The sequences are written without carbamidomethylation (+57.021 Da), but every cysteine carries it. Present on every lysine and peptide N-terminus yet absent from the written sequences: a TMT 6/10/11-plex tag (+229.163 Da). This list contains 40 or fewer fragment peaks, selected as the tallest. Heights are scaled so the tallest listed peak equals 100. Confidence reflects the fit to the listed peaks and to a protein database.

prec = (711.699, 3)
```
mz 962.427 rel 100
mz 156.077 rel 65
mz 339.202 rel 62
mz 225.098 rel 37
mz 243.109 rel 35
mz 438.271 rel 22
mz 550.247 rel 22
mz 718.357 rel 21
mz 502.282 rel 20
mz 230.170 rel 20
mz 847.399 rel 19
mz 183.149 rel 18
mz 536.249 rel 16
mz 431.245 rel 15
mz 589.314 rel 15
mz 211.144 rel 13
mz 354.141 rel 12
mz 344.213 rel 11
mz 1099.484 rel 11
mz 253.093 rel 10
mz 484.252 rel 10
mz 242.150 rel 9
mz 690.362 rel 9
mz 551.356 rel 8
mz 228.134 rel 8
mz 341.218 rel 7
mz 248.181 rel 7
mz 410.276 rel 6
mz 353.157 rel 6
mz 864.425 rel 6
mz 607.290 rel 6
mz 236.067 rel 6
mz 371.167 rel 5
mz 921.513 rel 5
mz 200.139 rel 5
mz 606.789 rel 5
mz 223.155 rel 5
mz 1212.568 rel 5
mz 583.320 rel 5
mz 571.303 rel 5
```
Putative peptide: NSASEEDHLPLQVLQSH, probability 0.99
Mods: only the fixed ones | Formula: C88[13C]4H146N25[15N]O32 | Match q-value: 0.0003 | Source protein: Transient receptor potential cation channel subfamily V member 2 (Trpv2, Q9WTR1) | Protein's organism: Mus musculus | Precursor neutral mass: 2132.075 Da
Annotation:
```
mz 962.427 rel 100 label b7
mz 156.077 rel 65 label y1
mz 339.202 rel 62 label internal PLQ
mz 225.098 rel 37 label y2-H2O
mz 243.109 rel 35 label y2
mz 438.271 rel 22 label internal PLQV
mz 550.247 rel 22 label b8++
mz 718.357 rel 21 label b5
mz 502.282 rel 20 label b3
mz 230.170 rel 20 label whole tag
mz 847.399 rel 19 label b6
mz 183.149 rel 18 label internal LP-CO
mz 536.249 rel 16 label ?
mz 431.245 rel 15 label b2
mz 589.314 rel 15 label b4
mz 211.144 rel 13 label internal LP
mz 354.141 rel 12 label y3-NH3
mz 344.213 rel 11 label b1
mz 1099.484 rel 11 label b8
mz 253.093 rel 10 label internal DH
mz 484.252 rel 10 label y4
mz 242.150 rel 9 label internal LQ
mz 690.362 rel 9 label a5
mz 551.356 rel 8 label internal PLQVL
mz 228.134 rel 8 label internal QV
mz 341.218 rel 7 label internal LQV
mz 248.181 rel 7 label ?
mz 410.276 rel 6 label ?
mz 353.157 rel 6 label y3-H2O
mz 864.425 rel 6 label ?
mz 607.290 rel 6 label b9++ iso1
mz 236.067 rel 6 label ?
mz 371.167 rel 5 label y3
mz 921.513 rel 5 label y8
mz 200.139 rel 5 label internal QV-CO
mz 606.789 rel 5 label b9++
mz 223.155 rel 5 label ?
mz 1212.568 rel 5 label b9
mz 583.320 rel 5 label y5
mz 571.303 rel 5 label b4-H2O
```

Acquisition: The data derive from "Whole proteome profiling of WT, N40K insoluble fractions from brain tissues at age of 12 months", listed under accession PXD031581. Biological source: Mus musculus. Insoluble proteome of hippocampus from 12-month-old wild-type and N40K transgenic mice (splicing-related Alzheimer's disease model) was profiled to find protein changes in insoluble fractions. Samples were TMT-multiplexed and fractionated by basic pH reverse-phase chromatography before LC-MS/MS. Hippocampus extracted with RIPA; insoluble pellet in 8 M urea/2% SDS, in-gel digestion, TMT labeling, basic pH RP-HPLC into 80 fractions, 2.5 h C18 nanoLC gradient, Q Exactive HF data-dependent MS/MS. Experimental condition: run type: fraction series; material: hippocampus; time: 12 months of age; extract: RIPA-insoluble fraction (8 M urea, 2% SDS); tmt mix: wild type and N40K transgenic; fraction: 29. The digesting enzyme was trypsin. Spectra were recorded on Q Exactive HF using HCD fragmentation.